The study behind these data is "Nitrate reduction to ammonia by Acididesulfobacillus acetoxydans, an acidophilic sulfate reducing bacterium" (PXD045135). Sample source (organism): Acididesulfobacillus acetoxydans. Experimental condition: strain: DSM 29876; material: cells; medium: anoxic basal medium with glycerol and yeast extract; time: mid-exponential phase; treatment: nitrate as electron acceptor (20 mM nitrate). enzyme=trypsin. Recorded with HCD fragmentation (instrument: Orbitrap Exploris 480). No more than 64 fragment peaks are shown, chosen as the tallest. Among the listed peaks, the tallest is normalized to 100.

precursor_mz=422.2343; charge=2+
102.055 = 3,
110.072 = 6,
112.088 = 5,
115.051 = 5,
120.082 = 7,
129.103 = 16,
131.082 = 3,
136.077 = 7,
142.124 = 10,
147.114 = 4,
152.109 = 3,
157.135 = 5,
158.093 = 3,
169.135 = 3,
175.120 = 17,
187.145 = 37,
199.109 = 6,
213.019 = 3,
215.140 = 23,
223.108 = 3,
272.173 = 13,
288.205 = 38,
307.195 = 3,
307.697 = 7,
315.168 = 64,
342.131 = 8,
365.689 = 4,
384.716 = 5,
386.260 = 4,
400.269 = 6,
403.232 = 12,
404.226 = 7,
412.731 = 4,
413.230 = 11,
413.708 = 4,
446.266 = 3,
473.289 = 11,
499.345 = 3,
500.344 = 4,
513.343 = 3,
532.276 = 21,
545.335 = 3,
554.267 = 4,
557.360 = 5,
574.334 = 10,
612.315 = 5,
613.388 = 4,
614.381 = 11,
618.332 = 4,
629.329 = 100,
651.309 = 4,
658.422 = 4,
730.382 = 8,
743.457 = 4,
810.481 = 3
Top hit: ITPEDLR (secure)
Molecular formula: C36H62N10O13 | Monoisotopic mass: 842.4498 Da | Error: +5.1 ppm | Share of listed intensity explained: 63% | Backbone bonds with an ion: 6 of 6 | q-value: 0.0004 | Species: Acididesulfobacillus acetoxydans
Assigned peaks:
102.055 = 3 imm(E),
110.072 = 6 n/a,
112.088 = 5 imm(R-NH3),
115.051 = 5 n/a,
120.082 = 7 n/a,
129.103 = 16 n/a,
131.082 = 3 n/a,
136.077 = 7 n/a,
142.124 = 10 n/a,
147.114 = 4 n/a,
152.109 = 3 n/a,
157.135 = 5 n/a,
158.093 = 3 y_1-NH3,
169.135 = 3 n/a,
175.120 = 17 y_1,
187.145 = 37 a_2,
199.109 = 6 int TP,
213.019 = 3 n/a,
215.140 = 23 b_2,
223.108 = 3 n/a,
272.173 = 13 n/a,
288.205 = 38 y_2,
307.195 = 3 n/a,
307.697 = 7 n/a,
315.168 = 64 y_5++,
342.131 = 8 int PED,
365.689 = 4 y_6++,
384.716 = 5 n/a,
386.260 = 4 n/a,
400.269 = 6 n/a,
403.232 = 12 y_3,
404.226 = 7 n/a,
412.731 = 4 n/a,
413.230 = 11 precursor-H2O++,
413.708 = 4 n/a,
446.266 = 3 n/a,
473.289 = 11 n/a,
499.345 = 3 n/a,
500.344 = 4 n/a,
513.343 = 3 n/a,
532.276 = 21 y_4,
545.335 = 3 n/a,
554.267 = 4 n/a,
557.360 = 5 n/a,
574.334 = 10 n/a,
612.315 = 5 n/a,
613.388 = 4 n/a,
614.381 = 11 n/a,
618.332 = 4 n/a,
629.329 = 100 y_5,
651.309 = 4 n/a,
658.422 = 4 n/a,
730.382 = 8 y_6,
743.457 = 4 n/a,
810.481 = 3 n/a